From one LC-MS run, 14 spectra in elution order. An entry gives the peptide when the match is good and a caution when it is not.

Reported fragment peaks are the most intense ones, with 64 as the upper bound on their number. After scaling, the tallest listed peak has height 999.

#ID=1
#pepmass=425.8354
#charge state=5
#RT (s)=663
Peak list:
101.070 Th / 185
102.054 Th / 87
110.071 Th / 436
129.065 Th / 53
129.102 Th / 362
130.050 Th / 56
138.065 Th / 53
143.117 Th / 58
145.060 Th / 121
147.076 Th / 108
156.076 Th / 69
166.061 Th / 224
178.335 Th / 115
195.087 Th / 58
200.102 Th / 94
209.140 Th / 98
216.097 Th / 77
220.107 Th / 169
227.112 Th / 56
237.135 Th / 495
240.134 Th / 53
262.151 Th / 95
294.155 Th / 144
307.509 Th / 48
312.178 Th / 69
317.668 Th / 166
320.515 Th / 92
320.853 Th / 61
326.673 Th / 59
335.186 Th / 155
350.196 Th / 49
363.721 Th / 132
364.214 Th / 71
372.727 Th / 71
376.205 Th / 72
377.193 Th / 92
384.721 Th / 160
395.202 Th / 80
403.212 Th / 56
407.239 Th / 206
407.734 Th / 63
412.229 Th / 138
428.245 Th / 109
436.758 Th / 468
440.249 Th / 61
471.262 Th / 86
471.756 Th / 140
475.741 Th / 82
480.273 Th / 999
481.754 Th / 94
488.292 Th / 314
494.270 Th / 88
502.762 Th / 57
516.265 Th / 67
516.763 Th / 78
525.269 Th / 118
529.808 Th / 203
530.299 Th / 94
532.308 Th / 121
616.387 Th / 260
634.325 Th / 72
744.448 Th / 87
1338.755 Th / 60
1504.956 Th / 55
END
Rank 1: VHGLSKEQTSVSGAQKGRKQ 99%
Precursor mass error: +0.3 ppm | Matched intensity: 63% | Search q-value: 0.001
Fragment annotation:
  147.076 y1
  488.292 y4
  616.387 y5
  744.448 y6
  372.727 y6(2+)
  436.758 y8(2+)
  480.273 y9(2+)
  320.515 y9(3+)
  529.808 y10(2+)
  237.135 b2
  294.155 b3
  407.239 b4
  494.270 b5
  376.205 b7(2+)
  129.065 y1-18
  130.050 y1-17
  471.262 y4-17
  364.214 y6-17(2+)
  428.245 y8-17(2+)
  471.756 y9-17(2+)
  481.754 b9-18(2+)
  525.269 b10-18(2+)
  209.140 a2
  145.060 internal-SG
  195.087 internal-HG
  200.102 internal-AQ
  216.097 internal-SGA
  395.202 internal-HGLS
  101.070 imm(Q)
  102.054 imm(E)
  110.071 imm(H)

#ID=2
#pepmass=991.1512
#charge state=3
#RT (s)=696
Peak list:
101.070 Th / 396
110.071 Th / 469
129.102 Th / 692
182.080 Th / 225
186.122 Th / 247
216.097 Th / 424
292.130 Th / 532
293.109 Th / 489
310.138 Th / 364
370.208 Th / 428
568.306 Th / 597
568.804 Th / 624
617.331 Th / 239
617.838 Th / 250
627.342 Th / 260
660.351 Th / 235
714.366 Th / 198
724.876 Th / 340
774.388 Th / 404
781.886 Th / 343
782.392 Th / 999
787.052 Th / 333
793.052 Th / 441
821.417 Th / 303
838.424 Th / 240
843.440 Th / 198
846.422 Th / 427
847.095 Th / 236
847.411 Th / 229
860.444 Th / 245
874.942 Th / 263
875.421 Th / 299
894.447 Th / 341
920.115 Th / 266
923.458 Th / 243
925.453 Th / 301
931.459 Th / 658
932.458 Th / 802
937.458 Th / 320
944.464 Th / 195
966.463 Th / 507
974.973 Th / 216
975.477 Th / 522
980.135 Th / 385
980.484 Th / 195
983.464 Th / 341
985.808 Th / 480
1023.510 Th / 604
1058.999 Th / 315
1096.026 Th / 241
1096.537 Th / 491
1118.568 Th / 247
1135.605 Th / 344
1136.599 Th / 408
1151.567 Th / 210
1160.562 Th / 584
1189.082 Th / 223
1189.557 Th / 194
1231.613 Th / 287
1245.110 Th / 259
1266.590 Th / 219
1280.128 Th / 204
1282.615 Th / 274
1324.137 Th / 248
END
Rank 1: KGGKAHRGTQNPSQDQGNSPSGKGISSQY 90%
Precursor mass error: +0.9 ppm | Matched intensity: 40% | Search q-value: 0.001
Fragment annotation:
  182.080 y1
  310.138 y2
  782.392 y7
  1023.510 y10
  186.122 b2
  1135.605 b11
  568.306 b11(2+)
  660.351 b13(2+)
  781.886 b15(2+)
  931.459 b18(2+)
  974.973 b19(2+)
  292.130 y2-18
  293.109 y2-17
  821.417 y8-18
  1118.568 b11-17
  966.463 b19-17(2+)
  370.208 internal-PSGK
  101.070 imm(Q)
  110.071 imm(H)
  568.804 b11(2+) isotope
  1136.599 b11 isotope

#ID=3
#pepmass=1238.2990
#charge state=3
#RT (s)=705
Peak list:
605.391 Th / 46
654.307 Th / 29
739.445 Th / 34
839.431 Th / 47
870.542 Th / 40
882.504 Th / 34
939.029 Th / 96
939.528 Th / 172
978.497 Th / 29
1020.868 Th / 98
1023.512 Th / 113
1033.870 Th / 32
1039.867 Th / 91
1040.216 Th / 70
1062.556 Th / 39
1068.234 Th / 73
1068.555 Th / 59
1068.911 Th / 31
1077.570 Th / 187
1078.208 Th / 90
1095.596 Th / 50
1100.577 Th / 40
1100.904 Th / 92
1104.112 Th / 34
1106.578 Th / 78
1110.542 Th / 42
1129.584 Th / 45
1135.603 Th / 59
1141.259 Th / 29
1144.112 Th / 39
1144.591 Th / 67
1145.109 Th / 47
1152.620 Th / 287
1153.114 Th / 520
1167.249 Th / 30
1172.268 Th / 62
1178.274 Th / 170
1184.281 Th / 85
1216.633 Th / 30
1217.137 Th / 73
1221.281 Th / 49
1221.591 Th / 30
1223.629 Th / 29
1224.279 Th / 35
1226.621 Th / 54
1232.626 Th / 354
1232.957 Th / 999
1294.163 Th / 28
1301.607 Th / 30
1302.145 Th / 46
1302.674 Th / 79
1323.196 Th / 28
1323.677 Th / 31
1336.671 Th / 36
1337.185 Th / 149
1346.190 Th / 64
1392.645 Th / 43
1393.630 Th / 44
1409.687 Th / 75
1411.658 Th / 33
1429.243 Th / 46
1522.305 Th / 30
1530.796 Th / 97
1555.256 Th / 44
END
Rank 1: RVVIHHKGGKAHRGTQNPSQDQGNSPSGKGISSQY 90%
Precursor mass error: +1.6 ppm | Matched intensity: 56% | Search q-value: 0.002
Fragment annotation:
  654.307 y6
  839.431 y8
  1023.512 y10
  1110.542 y11
  1409.687 y14
  605.391 b5
  870.542 b7
  939.029 b17(2+)
  1152.620 b21(2+)
  1216.633 b22(2+)
  1392.645 y14-17
  1144.112 b21-17(2+)
  1336.671 b25-18(2+)
  1337.185 b25-17(2+)
  1429.243 b27-17(2+)
  1232.626 precursor-17(3+)
  939.528 b17(2+) isotope
  1153.114 b21(2+) isotope
  1217.137 b22(2+) isotope
  1232.957 precursor-17(3+) isotope

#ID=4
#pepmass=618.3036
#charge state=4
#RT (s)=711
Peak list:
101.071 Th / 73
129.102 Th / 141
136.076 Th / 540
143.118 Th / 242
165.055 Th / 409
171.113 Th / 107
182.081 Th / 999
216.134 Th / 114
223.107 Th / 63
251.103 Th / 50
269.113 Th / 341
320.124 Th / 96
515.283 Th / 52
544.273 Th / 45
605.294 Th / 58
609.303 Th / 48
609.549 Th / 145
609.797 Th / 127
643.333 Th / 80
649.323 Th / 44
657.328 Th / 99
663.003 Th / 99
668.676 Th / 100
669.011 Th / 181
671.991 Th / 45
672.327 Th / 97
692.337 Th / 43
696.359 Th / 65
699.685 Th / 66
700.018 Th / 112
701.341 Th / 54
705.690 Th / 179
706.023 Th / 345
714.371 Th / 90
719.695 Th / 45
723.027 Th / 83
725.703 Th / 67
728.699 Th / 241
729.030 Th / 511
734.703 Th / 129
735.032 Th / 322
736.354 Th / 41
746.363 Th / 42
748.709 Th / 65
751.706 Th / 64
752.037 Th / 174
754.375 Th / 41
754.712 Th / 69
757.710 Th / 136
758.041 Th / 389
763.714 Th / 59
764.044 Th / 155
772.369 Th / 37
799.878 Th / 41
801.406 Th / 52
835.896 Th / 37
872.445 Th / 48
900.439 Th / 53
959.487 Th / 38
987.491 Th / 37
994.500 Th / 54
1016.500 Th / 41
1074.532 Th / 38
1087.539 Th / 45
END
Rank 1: GLSKEQASASGAQKGRTQGGSQSSY 99%
Precursor mass error: +0.4 ppm | Matched intensity: 49% | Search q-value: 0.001
Fragment annotation:
  182.081 y1
  269.113 y2
  692.337 y13(2+)
  799.878 y16(2+)
  171.113 b2
  515.283 b5
  714.371 b7
  801.406 b8
  872.445 b9
  959.487 b10
  1016.500 b11
  1087.539 b12
  544.273 b12(2+)
  663.003 b21(3+)
  705.690 b22(3+)
  734.703 b23(3+)
  763.714 b24(3+)
  251.103 y2-18
  696.359 b7-18
  143.118 a2
  101.071 imm(Q)
  136.076 imm(Y)
  706.023 b22(3+) isotope
  735.032 b23(3+) isotope
  764.044 b24(3+) isotope

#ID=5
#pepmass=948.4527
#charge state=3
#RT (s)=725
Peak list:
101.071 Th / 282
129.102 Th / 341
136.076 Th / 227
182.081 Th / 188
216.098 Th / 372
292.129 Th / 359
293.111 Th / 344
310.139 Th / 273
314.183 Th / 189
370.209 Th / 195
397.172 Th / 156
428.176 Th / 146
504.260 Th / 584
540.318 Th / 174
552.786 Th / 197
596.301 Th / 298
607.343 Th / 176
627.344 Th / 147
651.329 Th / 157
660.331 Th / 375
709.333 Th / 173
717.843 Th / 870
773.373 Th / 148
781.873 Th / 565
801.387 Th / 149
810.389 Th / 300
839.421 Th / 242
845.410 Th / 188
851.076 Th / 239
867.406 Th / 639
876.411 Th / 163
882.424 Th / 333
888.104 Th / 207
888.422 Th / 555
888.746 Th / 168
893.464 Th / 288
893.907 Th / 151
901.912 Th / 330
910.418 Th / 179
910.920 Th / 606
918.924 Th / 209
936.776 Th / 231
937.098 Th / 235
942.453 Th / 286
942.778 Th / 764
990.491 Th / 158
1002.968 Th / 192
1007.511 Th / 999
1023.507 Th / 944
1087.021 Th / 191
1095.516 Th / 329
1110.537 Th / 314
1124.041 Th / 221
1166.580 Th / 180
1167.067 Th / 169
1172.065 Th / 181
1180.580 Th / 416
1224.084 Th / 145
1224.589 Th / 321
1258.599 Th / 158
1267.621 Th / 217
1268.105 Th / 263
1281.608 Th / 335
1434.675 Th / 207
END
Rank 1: GGKAHRGTQNPSQDQGNSPSGKGISSQY 99%
Precursor mass error: +0.7 ppm | Matched intensity: 81% | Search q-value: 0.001
Fragment annotation:
  182.081 y1
  310.139 y2
  397.172 y3
  839.421 y8
  1023.507 y10
  1110.537 y11
  1224.589 y12
  1281.608 y13
  918.924 y18(2+)
  314.183 b4
  607.343 b6
  893.464 b9
  1007.511 b10
  504.260 b10(2+)
  552.786 b11(2+)
  596.301 b12(2+)
  660.331 b13(2+)
  1434.675 b14
  717.843 b14(2+)
  781.873 b15(2+)
  810.389 b16(2+)
  867.406 b17(2+)
  910.920 b18(2+)
  1002.968 b20(2+)
  1095.516 b22(2+)
  1124.041 b23(2+)
  1180.580 b24(2+)
  1224.084 b25(2+)
  1267.621 b26(2+)
  292.129 y2-18
  293.111 y2-17
  910.418 y18-17(2+)
  990.491 b10-17
  651.329 b13-18(2+)
  709.333 b14-17(2+)
  773.373 b15-17(2+)
  801.387 b16-18(2+)
  901.912 b18-18(2+)
  1087.021 b22-17(2+)
  1172.065 b24-17(2+)
  1258.599 b26-18(2+)
  942.453 precursor-18(3+)
  942.778 precursor-17(3+)
  216.098 internal-SQ
  370.209 internal-PSGK
  428.176 internal-PSQD
  101.071 imm(Q)
  136.076 imm(Y)

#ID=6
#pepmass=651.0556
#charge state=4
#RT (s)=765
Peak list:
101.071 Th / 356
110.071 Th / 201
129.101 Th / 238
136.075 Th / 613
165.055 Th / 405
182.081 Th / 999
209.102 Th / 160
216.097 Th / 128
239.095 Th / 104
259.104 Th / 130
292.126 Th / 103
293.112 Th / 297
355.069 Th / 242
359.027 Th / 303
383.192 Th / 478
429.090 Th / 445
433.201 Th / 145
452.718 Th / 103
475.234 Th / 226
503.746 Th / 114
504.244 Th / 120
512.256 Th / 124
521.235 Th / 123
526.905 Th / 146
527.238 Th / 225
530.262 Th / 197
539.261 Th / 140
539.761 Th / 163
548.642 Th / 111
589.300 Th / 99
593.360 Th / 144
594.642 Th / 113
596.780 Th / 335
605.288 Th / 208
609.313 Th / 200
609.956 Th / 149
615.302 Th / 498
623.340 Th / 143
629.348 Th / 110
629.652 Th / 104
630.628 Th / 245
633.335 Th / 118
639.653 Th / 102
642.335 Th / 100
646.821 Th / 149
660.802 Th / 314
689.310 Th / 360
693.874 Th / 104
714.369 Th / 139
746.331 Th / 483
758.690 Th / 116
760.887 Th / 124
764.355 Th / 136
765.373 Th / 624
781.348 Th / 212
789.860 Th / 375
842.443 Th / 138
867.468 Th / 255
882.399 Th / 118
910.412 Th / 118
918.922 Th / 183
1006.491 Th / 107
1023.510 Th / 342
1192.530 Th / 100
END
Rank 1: AHRGTQNPSQDQGNSPSGKGISSQY 90%
Precursor mass error: -1.2 ppm | Matched intensity: 59% | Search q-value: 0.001
Fragment annotation:
  182.081 y1
  1023.510 y10
  512.256 y10(2+)
  918.922 y18(2+)
  209.102 b2
  765.373 b7
  383.192 b7(2+)
  475.234 b9(2+)
  539.261 b10(2+)
  1192.530 b11
  596.780 b11(2+)
  660.802 b12(2+)
  689.310 b13(2+)
  746.331 b14(2+)
  789.860 b15(2+)
  526.905 b15(3+)
  910.412 b18(2+)
  292.126 y2-18
  293.112 y2-17
  1006.491 y10-17
  503.746 y10-17(2+)
  530.262 b10-18(2+)
  781.348 b15-17(2+)
  216.097 internal-SQ
  259.104 internal-GNS
  101.071 imm(Q)
  110.071 imm(H)
  136.075 imm(Y)
  504.244 y10-17(2+) isotope
  527.238 b15(3+) isotope
  539.761 b10(2+) isotope

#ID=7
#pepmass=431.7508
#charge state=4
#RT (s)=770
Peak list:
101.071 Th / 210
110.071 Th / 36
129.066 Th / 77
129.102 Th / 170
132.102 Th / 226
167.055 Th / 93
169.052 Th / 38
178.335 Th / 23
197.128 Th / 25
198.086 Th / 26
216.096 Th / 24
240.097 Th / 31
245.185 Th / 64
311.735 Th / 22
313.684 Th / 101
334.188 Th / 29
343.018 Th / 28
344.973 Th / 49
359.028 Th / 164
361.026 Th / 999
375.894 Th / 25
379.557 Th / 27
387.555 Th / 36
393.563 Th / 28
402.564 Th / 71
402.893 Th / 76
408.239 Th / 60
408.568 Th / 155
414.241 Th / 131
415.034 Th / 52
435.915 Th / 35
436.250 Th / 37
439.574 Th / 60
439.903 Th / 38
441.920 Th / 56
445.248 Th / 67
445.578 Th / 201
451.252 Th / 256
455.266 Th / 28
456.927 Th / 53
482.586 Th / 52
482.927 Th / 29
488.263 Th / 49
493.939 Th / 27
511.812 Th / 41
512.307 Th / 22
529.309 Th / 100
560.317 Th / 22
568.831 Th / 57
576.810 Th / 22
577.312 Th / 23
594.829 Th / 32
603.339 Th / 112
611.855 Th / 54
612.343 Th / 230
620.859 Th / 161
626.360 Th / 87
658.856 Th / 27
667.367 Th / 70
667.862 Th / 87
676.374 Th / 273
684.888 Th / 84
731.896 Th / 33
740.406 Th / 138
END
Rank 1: KATKSKQHLGGSQQLL 90%
Precursor mass error: +0.0 ppm | Matched intensity: 36% | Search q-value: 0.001
Fragment annotation:
  132.102 y1
  245.185 y2
  455.266 b8(2+)
  511.812 b9(2+)
  568.831 b11(2+)
  379.557 b11(3+)
  612.343 b12(2+)
  408.568 b12(3+)
  676.374 b13(2+)
  451.252 b13(3+)
  740.406 b14(2+)
  493.939 b14(3+)
  560.317 b11-17(2+)
  603.339 b12-18(2+)
  667.367 b13-18(2+)
  667.862 b13-17(2+)
  731.896 b14-17(2+)
  101.071 imm(Q)
  110.071 imm(H)

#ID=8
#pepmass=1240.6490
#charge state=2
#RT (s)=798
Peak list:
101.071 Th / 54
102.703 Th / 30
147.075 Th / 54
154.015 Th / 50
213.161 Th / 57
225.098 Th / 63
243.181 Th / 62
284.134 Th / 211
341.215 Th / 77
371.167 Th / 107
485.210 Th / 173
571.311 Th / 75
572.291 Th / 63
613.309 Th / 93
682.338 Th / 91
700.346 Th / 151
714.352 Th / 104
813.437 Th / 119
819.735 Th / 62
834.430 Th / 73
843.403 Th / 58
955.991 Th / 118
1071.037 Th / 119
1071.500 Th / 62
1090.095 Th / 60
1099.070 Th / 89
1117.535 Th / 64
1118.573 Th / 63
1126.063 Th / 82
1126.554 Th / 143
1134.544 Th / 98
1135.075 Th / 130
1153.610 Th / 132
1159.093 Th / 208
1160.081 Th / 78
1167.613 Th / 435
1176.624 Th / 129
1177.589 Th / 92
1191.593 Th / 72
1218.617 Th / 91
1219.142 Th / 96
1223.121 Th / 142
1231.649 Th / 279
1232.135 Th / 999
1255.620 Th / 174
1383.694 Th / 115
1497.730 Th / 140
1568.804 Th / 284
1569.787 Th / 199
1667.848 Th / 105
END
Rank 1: VLQTEELVANKQQRETKNSHQ 99%
Precursor mass error: +2.2 ppm | Matched intensity: 68% | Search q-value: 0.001
Fragment annotation:
  147.075 y1
  284.134 y2
  371.167 y3
  485.210 y4
  613.309 y5
  714.352 y6
  843.403 y7
  1255.620 y10
  1383.694 y11
  1497.730 y12
  1568.804 y13
  1667.848 y14
  834.430 y14(2+)
  213.161 b2
  341.215 b3
  571.311 b5
  700.346 b6
  813.437 b7
  1099.070 b19(2+)
  1167.613 b20(2+)
  1126.063 y19-17(2+)
  682.338 b6-18
  1090.095 b19-18(2+)
  1159.093 b20-17(2+)
  1231.649 precursor-18(2+)
  1232.135 precursor-17(2+)
  225.098 internal-SH
  101.071 imm(Q)

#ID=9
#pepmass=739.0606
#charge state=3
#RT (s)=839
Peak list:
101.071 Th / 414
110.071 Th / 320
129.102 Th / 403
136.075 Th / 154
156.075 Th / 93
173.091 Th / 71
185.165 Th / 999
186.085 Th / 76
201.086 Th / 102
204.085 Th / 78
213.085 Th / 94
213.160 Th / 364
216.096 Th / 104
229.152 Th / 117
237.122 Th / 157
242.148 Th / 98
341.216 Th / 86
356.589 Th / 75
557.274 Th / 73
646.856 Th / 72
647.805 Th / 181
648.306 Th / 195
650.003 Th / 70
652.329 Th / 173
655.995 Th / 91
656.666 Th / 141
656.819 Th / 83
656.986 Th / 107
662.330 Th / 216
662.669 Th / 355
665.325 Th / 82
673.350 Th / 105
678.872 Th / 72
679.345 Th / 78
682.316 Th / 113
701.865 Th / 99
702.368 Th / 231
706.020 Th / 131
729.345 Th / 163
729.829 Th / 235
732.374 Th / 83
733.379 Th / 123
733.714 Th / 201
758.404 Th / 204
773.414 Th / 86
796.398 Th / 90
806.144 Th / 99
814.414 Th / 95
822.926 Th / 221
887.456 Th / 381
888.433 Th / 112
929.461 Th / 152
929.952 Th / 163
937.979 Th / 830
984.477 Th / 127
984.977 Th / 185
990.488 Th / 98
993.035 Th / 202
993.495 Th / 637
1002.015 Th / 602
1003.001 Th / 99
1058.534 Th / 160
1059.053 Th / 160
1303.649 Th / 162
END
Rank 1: VLQTEELVANKQQRETKNS 99%
Precursor mass error: -0.2 ppm | Matched intensity: 52% | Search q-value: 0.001
Fragment annotation:
  990.488 y8
  1303.649 y11
  652.329 y11(2+)
  701.865 y12(2+)
  758.404 y13(2+)
  822.926 y14(2+)
  887.456 y15(2+)
  937.979 y16(2+)
  1002.015 y17(2+)
  1058.534 y18(2+)
  213.160 b2
  341.216 b3
  814.414 y14-17(2+)
  929.461 y16-17(2+)
  993.495 y17-17(2+)
  796.398 b7-17
  732.374 b13-18(2+)
  185.165 a2
  733.379 precursor-17(3+)
  186.085 internal-AN
  242.148 internal-LQ
  101.071 imm(Q)
  733.714 precursor-17(3+) isotope

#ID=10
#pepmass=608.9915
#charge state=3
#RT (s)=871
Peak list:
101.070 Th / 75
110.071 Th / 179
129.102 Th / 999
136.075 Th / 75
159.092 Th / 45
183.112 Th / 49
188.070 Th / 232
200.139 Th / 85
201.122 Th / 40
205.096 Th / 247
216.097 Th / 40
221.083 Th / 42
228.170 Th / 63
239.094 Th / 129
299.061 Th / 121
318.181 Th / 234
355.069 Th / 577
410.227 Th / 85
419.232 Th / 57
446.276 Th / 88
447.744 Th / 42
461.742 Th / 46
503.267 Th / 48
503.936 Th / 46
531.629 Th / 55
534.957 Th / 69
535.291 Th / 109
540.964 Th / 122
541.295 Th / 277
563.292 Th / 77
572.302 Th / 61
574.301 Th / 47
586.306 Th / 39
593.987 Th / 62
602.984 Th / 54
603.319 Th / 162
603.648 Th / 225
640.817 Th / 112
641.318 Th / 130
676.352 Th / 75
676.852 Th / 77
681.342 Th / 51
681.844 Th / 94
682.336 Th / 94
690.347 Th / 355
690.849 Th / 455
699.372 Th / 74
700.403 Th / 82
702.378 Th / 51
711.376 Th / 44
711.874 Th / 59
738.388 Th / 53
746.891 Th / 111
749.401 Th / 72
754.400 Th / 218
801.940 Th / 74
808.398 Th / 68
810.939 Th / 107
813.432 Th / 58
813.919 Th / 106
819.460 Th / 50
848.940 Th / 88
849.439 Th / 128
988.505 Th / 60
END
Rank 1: KAETAAKHGEEQVKIW 99%
Precursor mass error: -0.2 ppm | Matched intensity: 49% | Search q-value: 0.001
Fragment annotation:
  205.096 y1
  318.181 y2
  446.276 y3
  988.505 y8
  563.292 y9(2+)
  813.432 y14(2+)
  848.940 y15(2+)
  200.139 b2
  572.302 b6
  700.403 b7
  419.232 b8(2+)
  447.744 b9(2+)
  640.817 b12(2+)
  690.347 b13(2+)
  754.400 b14(2+)
  810.939 b15(2+)
  183.112 b2-17
  819.460 b8-18
  410.227 b8-18(2+)
  503.267 b10-18(2+)
  681.342 b13-18(2+)
  681.844 b13-17(2+)
  801.940 b15-18(2+)
  602.984 precursor-18(3+)
  603.319 precursor-17(3+)
  101.070 imm(Q)
  110.071 imm(H)
  159.092 imm(W)
  603.648 precursor-17(3+) isotope
  641.318 b12(2+) isotope
  690.849 b13(2+) isotope
  849.439 y15(2+) isotope

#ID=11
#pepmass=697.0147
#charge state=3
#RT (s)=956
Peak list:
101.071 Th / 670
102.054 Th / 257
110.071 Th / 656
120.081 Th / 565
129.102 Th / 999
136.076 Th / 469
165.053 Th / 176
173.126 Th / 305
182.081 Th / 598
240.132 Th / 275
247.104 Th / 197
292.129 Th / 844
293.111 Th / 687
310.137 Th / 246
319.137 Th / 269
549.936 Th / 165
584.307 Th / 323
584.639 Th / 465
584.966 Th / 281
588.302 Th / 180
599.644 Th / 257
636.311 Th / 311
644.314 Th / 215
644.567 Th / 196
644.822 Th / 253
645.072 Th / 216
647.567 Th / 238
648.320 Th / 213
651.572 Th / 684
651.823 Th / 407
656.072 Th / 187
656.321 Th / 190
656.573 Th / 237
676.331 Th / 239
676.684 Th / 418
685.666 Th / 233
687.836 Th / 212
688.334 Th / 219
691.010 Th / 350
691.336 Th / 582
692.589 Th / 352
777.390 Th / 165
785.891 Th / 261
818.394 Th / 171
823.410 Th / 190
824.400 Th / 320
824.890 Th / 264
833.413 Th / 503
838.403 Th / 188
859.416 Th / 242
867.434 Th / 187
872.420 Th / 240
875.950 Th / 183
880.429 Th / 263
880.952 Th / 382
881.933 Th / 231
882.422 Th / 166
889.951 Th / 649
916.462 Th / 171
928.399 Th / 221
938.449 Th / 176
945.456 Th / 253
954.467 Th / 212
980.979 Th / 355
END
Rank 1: SGQKGKQQTESKGSFSIQY as its M+1 isotope 60%; something else 40%
Fragment annotation:
  182.081 y1
  310.137 y2
  687.836 y12(2+)
  833.413 b16(2+)
  889.951 b17(2+)
  292.129 y2-18
  293.111 y2-17
  824.400 b16-18(2+)
  824.890 b16-17(2+)
  880.952 b17-18(2+)
  945.456 b18-17(2+)
  691.010 precursor-17(3+)
  101.071 imm(Q)
  102.054 imm(E)
  120.081 imm(F)
  136.076 imm(Y)
  688.334 y12(2+) isotope

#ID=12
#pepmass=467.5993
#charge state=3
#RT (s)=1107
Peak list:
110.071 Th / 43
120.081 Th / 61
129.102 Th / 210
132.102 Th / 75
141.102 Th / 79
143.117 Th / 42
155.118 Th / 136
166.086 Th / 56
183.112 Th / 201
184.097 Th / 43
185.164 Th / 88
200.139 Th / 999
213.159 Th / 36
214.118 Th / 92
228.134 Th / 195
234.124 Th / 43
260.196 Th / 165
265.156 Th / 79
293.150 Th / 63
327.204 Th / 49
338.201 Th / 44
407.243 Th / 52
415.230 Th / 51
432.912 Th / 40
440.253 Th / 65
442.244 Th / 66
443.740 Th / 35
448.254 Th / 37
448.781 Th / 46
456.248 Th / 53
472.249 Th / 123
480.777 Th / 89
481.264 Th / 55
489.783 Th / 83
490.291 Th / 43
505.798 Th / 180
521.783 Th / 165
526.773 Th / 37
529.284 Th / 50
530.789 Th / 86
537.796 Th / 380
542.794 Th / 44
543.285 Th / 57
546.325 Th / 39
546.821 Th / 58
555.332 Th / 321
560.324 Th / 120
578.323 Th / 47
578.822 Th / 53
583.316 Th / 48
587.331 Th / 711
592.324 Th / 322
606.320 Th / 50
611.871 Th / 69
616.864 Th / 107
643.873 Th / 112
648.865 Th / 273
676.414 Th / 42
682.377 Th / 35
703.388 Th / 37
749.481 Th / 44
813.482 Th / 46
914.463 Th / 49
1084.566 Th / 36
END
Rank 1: NLVNFHRM[Oxidation]IKL 98%
Precursor mass error: +0.2 ppm | Matched intensity: 54% | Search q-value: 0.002
Fragment annotation:
  132.102 y1
  260.196 y2
  676.414 y5
  813.482 y6
  407.243 y6(2+)
  480.777 y7(2+)
  537.796 y8(2+)
  587.331 y9(2+)
  643.873 y10(2+)
  228.134 b2
  327.204 b3
  749.481 y6-64
  505.798 y8-64(2+)
  529.284 y8-17(2+)
  555.332 y9-64(2+)
  578.822 y9-17(2+)
  611.871 y10-64(2+)
  200.139 a2
  185.164 internal-LV-28
  213.159 internal-LV
  214.118 internal-VN
  110.071 imm(H)
  120.081 imm(F)

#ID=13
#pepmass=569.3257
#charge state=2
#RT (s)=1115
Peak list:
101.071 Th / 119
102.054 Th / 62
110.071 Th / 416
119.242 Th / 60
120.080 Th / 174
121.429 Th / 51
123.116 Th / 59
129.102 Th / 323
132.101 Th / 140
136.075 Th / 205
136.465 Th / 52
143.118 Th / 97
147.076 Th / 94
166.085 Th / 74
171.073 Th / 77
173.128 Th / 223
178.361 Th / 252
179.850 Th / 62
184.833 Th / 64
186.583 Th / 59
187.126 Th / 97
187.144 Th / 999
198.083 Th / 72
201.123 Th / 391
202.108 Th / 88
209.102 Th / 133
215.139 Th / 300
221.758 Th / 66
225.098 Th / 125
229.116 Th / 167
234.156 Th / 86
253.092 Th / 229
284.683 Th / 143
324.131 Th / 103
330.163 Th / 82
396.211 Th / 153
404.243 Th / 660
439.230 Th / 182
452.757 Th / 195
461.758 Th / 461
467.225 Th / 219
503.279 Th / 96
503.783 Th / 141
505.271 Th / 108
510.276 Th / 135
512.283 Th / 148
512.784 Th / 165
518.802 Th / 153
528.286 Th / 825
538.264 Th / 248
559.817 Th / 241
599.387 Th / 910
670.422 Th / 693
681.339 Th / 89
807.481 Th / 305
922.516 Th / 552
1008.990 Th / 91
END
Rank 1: TLDHAPRITL as its M+1 isotope 99%
Matched intensity: 65%
Fragment annotation:
  132.101 y1
  599.387 y5
  670.422 y6
  807.481 y7
  404.243 y7(2+)
  922.516 y8
  461.758 y8(2+)
  215.139 b2
  330.163 b3
  467.225 b4
  538.264 b5
  396.211 b7(2+)
  452.757 b8(2+)
  503.279 b9(2+)
  187.144 a2
  439.230 a4
  559.817 precursor-18(2+)
  201.123 internal-LD-28
  209.102 internal-HA
  225.098 internal-DH-28
  229.116 internal-LD
  253.092 internal-DH
  324.131 internal-DHA
  110.071 imm(H)
  503.783 b9(2+) isotope

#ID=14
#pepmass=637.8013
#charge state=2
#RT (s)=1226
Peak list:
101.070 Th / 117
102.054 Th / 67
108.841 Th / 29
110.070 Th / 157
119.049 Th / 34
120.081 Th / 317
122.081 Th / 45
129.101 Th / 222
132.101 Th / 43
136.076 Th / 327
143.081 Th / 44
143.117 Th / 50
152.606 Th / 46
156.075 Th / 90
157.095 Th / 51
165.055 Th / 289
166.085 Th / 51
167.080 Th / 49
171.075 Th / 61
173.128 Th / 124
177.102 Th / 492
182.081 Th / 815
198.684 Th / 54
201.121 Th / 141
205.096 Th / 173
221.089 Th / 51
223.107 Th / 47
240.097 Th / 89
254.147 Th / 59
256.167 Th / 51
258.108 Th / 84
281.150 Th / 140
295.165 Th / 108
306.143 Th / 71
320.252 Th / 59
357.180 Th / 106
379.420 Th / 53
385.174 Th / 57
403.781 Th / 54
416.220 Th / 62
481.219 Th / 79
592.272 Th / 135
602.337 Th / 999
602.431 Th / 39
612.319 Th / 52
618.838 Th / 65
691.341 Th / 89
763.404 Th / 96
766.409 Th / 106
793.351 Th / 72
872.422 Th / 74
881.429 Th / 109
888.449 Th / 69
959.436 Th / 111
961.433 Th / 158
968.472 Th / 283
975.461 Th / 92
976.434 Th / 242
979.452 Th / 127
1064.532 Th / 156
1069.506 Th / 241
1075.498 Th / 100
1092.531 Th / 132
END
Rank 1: GFTSDERVSIY as its M+1 isotope 90%
Matched intensity: 49%
Fragment annotation:
  182.081 y1
  295.165 y2
  766.409 y6
  881.429 y7
  968.472 y8
  1069.506 y9
  205.096 b2
  306.143 b3
  793.351 b7
  979.452 b9
  1092.531 b10
  961.433 b9-18
  481.219 b9-18(2+)
  1075.498 b10-17
  177.102 a2
  1064.532 a10
  173.128 internal-SI-28
  201.121 internal-SI
  102.054 imm(E)
  120.081 imm(F)
  136.076 imm(Y)

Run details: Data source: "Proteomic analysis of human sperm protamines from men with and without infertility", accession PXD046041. Taxonomy: Homo sapiens. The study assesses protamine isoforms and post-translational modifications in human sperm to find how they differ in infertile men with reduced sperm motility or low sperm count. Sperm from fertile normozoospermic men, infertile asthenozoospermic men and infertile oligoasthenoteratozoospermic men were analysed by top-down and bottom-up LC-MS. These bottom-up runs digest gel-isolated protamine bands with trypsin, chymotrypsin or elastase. The sample: material: sperm; extract: acid-extracted protamines, gel bands of protamine 1 and 2. Cleavage enzyme: chymotrypsin. Tandem mass spectra were obtained on Orbitrap Fusion Lumos.